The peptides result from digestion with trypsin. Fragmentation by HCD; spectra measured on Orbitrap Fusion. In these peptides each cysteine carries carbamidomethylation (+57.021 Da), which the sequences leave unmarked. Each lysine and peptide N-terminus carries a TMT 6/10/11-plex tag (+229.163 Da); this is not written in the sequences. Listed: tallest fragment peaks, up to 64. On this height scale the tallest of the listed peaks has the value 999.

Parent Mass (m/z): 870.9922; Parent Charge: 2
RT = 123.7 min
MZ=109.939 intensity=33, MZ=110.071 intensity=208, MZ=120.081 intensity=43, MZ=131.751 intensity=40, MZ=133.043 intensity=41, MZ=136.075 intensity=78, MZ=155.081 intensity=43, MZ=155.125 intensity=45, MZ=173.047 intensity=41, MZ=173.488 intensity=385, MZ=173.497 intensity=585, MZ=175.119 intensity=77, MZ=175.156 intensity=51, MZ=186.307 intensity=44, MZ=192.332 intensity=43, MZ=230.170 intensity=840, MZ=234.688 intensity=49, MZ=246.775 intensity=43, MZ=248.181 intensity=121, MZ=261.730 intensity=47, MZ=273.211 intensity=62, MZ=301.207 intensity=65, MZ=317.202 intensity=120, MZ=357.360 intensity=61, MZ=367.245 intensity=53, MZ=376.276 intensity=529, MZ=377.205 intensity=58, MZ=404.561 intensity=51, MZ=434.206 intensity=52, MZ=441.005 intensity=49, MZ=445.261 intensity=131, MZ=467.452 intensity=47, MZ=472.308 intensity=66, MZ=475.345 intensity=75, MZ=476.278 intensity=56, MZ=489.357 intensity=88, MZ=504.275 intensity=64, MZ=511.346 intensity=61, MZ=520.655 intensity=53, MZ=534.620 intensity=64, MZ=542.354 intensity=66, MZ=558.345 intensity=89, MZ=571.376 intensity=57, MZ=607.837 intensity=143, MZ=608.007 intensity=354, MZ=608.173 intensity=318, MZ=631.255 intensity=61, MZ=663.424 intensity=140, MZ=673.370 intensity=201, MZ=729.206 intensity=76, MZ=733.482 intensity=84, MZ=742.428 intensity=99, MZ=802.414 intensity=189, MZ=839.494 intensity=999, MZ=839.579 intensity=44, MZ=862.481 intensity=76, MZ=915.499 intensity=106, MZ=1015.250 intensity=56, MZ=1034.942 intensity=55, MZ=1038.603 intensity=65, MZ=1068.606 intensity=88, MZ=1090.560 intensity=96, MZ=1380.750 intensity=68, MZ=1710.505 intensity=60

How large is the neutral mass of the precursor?
Multiplying (m/z − 1.00728) by 2 gives a neutral mass of 1739.970 Da.

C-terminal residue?
Lysine (K).

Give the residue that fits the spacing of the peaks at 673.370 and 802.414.
The residue mass of glutamate (E) is 129.043, which matches the gap of 129.044.

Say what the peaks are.
136.075 = Imm-Y | 230.170 = whole tag | 317.202 = b1 | 376.276 = y1 | 445.261 = b2 | 475.345 = y2 | 558.345 = b3 | 663.424 = y4 | 673.370 = b4 | 802.414 = b5 | 862.481 = precursor-17(2+) | 915.499 = b6 | 1068.606 = y7

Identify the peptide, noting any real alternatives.
* SQIDELYSTVK (99%)